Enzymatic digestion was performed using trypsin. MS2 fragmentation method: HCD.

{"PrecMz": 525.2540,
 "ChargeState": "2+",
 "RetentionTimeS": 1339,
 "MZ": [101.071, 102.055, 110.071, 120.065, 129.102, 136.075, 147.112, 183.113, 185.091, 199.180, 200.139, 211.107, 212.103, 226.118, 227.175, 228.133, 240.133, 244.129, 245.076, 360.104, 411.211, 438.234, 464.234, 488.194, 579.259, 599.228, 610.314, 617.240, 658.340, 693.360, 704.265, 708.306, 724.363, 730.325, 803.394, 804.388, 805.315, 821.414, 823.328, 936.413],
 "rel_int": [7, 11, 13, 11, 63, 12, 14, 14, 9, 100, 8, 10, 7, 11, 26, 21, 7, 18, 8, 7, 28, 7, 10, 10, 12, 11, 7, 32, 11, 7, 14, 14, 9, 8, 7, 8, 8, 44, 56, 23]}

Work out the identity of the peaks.
102.055 [y1-H2O], 120.065 [y1], 199.180 [a2], 227.175 [b2], 360.104 [internal-DED], 464.234 [y4], 488.194 [internal-DEDK], 579.259 [y5], 708.306 [y6], 805.315 [y7-H2O], 823.328 [y7], 936.413 [y8]

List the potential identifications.
ILDEDKEST
Confidence: confident

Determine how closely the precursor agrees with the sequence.
Computed m/z 525.2535, giving +1.0 ppm error.